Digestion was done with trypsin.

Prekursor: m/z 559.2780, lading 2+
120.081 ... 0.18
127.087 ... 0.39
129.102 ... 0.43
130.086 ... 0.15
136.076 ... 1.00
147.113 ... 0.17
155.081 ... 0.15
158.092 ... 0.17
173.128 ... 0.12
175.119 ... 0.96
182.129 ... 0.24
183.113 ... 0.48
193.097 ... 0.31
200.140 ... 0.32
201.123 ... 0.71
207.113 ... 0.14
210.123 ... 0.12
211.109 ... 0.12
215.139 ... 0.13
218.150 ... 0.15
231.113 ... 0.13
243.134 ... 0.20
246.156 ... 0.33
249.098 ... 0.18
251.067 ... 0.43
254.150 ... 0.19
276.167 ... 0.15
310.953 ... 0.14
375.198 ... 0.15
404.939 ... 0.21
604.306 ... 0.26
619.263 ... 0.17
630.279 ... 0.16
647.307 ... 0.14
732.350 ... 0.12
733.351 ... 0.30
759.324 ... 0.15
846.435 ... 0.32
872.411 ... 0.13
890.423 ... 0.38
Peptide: QVSAIEDEAR
How sure: 0.99
Mods: none | Precursor mass error: +0.3 ppm | Intensity explained: 27% | Cleavages seen: 6 of 9 | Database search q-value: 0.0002 | Protein: Cytoplasmic dynein 2 heavy chain 1 (PTSG_08094, F2UHZ4) | Position in protein: 3230-3239 | Precursor neutral mass: 1116.541 Da
Fragment ions: {"y(1)-NH3": 158.092, "y(1)": 175.119, "a(2)": 200.140, "b(2)-H2O": 210.123, "b(2)-NH3": 211.109, "y(2)": 246.156, "y(3)": 375.198, "y(5)": 619.263, "y(6)": 732.350, "y(8)": 890.423}